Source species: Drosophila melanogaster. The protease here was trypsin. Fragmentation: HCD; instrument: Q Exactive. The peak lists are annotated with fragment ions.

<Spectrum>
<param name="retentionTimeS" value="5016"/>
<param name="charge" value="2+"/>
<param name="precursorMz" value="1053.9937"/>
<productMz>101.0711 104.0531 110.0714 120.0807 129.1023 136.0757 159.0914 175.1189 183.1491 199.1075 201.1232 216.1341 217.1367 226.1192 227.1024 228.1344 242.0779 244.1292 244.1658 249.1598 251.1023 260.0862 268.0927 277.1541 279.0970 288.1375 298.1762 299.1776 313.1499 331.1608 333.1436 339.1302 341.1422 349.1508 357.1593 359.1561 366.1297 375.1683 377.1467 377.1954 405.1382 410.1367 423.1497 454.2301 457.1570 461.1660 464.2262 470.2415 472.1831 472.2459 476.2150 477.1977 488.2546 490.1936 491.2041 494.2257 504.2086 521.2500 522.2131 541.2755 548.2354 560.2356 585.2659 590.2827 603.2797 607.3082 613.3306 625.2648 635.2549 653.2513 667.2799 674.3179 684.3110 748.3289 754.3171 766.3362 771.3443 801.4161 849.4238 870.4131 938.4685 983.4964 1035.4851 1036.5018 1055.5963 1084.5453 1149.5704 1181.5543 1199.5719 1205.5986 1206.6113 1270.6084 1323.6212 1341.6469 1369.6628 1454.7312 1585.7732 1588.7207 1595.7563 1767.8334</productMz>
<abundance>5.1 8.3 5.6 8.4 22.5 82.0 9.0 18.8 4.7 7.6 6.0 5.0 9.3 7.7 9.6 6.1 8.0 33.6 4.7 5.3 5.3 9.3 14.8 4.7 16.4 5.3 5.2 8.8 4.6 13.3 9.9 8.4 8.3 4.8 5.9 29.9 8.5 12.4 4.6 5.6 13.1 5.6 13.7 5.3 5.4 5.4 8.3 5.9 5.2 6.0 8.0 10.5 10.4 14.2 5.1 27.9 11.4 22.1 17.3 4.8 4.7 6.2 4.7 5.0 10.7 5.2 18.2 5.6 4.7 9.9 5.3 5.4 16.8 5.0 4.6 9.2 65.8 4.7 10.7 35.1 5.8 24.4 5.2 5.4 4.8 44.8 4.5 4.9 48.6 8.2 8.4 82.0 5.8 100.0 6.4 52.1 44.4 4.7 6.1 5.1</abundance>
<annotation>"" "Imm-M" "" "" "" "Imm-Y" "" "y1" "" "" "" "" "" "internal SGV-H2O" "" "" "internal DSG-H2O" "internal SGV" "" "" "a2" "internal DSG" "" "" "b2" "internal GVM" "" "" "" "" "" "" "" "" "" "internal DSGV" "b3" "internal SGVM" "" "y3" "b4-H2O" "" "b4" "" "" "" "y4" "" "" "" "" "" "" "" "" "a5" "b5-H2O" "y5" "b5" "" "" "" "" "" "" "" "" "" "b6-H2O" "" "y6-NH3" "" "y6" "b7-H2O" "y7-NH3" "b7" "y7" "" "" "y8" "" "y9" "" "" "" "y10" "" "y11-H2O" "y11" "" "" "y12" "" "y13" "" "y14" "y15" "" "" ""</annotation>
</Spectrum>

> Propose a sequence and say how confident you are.
#1 YDSGVMLAADTLVSYGSMAR (0.99)

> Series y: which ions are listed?
y1, y3, y4, y5, y6, y7, y8, y9, y10, y11, y12, y13, y14 and y15.

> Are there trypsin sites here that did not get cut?
Zero.

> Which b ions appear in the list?
b2, b3, b4, b5 and b7.